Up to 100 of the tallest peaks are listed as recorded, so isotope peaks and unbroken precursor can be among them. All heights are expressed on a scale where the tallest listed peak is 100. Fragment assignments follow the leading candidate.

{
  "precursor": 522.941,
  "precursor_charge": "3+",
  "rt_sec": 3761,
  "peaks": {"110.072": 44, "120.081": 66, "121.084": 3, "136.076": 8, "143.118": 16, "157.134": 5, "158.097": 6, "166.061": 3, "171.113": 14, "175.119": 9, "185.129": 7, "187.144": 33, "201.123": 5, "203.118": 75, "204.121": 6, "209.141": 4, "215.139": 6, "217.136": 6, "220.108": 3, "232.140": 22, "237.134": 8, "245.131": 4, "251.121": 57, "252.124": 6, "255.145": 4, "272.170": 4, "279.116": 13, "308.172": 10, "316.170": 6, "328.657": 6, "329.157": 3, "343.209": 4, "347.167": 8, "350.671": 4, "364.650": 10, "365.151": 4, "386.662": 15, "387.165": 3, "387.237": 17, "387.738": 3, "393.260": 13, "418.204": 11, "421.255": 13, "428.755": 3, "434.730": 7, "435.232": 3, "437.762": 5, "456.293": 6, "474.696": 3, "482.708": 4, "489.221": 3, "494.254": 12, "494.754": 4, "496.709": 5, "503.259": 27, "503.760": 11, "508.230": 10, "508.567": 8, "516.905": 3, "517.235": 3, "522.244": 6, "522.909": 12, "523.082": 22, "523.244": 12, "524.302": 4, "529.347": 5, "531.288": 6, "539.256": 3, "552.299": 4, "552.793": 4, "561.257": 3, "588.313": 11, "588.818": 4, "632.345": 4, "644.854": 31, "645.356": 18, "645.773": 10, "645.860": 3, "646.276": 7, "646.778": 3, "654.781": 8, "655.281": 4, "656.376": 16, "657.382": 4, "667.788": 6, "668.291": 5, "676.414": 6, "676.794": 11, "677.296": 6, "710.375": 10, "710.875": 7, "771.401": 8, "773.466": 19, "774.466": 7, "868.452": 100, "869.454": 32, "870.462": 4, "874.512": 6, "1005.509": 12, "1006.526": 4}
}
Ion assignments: y1 +R 175.119 | y2 +P 272.170 | y3 +A 343.209 | y4 +L 456.293 | y6 +AE 656.376 | y7 +D 771.401 | y8 +P 868.452 | y8^2 434.730 | y9 +H 1005.509 | y9^2 503.259 | y10^2 +V 552.793 | y11^2 +A 588.313 | y12^2 +L 644.854 | y13^2 +M 710.375 | b2 +FM 279.116 | y2-NH3 255.145 | y9-H2O^2 494.254 | a2 251.121 | internal AV-CO 143.118 | internal LA-CO 157.134 | internal AV 171.113 | internal LA 185.129 | internal VH-CO 209.141 | internal ML-CO 217.136 | internal VH 237.134 | internal ML 245.131 | internal AVH 308.172 | internal MLA 316.170 | internal LAVH 421.255 | imm. H 110.072 | imm. F 120.081 | imm. F M+1 121.084 | a2 M+1 252.124 | y8^2 M+1 435.232 | y9-H2O^2 M+1 494.754 | y9^2 M+1 503.760 | y11^2 M+1 588.818 | y12^2 M+1 645.356 | y12^2 M+2 645.860 | y6 M+1 657.382 | y13^2 M+1 710.875 | y8 M+1 869.454 | y8 M+2 870.462
Candidates, best first: {"FMLAVHPDAELAPR": "high, 99%"}
Mods: none
Monoisotopic mass: 1565.8024 Da
Share of listed intensity explained: 56%
Backbone bonds with an ion: 12 of 13
Protein: L-aspartate oxidase (Pden_4431, A1BAF1)
Position in protein: 267-280
Taxon: Paracoccus denitrificans
Observed mass: 1565.801 Da

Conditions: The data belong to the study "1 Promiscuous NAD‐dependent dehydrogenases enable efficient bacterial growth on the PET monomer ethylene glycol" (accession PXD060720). The sample was prepared from Paracoccus denitrificans SD1. Protein digestion was performed with trypsin. The instrument in this experiment was Orbitrap Exploris 480; ions were fragmented by HCD.